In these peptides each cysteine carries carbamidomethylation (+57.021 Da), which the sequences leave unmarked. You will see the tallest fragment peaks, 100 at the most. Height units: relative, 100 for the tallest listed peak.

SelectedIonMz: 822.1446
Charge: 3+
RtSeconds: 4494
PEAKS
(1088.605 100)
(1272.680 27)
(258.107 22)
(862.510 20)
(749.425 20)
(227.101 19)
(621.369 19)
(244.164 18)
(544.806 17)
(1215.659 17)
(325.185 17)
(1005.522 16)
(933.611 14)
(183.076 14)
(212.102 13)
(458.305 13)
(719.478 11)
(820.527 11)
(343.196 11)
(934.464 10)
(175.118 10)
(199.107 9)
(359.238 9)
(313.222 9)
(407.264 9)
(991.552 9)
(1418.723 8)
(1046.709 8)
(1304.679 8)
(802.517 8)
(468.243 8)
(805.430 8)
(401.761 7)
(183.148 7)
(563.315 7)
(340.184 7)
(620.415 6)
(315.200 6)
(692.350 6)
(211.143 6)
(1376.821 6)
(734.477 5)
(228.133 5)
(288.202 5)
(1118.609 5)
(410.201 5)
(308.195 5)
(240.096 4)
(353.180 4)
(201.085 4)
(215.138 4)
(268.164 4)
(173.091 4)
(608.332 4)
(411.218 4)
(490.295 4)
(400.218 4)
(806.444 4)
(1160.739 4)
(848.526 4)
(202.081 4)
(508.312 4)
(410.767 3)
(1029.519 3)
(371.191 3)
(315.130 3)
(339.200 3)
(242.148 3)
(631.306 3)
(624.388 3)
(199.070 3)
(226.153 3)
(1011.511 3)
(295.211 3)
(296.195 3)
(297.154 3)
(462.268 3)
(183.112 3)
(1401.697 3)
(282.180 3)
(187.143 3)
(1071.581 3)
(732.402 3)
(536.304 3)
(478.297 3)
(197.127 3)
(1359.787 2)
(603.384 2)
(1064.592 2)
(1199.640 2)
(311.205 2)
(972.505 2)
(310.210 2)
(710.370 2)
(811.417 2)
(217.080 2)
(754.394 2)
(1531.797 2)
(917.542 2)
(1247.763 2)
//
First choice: KLAPPLVTLLNSEPEIQYVALR [99%]
Mods: none
Elemental formula: C114H190N28O32
Mass error: +0.8 ppm
Explained intensity: 60%
Bond coverage: 17 of 21
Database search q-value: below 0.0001
Source protein: Beta-adaptin appendage C-terminal subdomain domain-containing protein (PtAP1/2beta, B7S4C6)
Position in protein: 288-309
Order not shown by the fragments: K1-A3, P4-L6
Matched peaks: 175.118 [y1] | 183.148 [internal-PL-CO] | 187.143 [internal-TL-CO] | 197.127 [b4-NH3²⁺] | 199.070 [internal-SE-H2O] | 199.107 [internal-EP-CO] | 202.081 [internal-NS] | 211.143 [internal-PL] | 215.138 [internal-TL] | 217.080 [internal-SE] | 227.101 [internal-EP] | 228.133 [internal-LN] | 242.148 [internal-IQ] | 282.180 [internal-LAP] | 288.202 [y2] | 295.211 [b3-H2O] | 296.195 [b3-NH3] | 308.195 [internal-PPL] | 310.210 [internal-PLV] | 313.222 [b3] | 340.184 [internal-PEI] | 359.238 [y3] | 401.761 [b8-H2O²⁺] | 407.264 [internal-PPLV] | 410.767 [b8²⁺] | 458.305 [y4] | 468.243 [internal-PEIQ] | 490.295 [b5-NH3] | 508.312 [internal-PPLVT] | 544.806 [y9²⁺] | 603.384 [b6-NH3] | 620.415 [b6] | 621.369 [y5] | 624.388 [b12²⁺] | 631.306 [internal-PEIQY] | 719.478 [b7] | 732.402 [y6-NH3] | 749.425 [y6] | 802.517 [b8-H2O] | 820.527 [b8] | 862.510 [y7] | 933.611 [b9] | 991.552 [y8] | 1071.581 [y9-NH3] | 1088.605 [y9] | 1160.739 [b11] | 1199.640 [y10-H2O] | 1247.763 [b12] | 1304.679 [y11] | 1359.787 [b13-NH3] | 1376.821 [b13] | 1401.697 [y12-NH3] | 1418.723 [y12] | 1531.797 [y13]
Another precursor seems to contribute: EAGIGPLAELETFAPK/2 at m/z 821.94, with 201.085 [b2] | 244.164 [y2] | 258.107 [b3] | 315.200 [y3] | 371.191 [b4] | 462.268 [y4] | 563.315 [y5] | 1005.522 [y9] | 1118.609 [y10] | 1215.659 [y11] | 1272.680 [y12]

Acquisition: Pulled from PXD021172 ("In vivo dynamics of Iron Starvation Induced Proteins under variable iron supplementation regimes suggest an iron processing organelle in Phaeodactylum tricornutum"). This sample is of Phaeodactylum tricornutum origin. Sample details: material: cells. Protein cleavage by trypsin. For these measurements the instrument was Q Exactive Plus.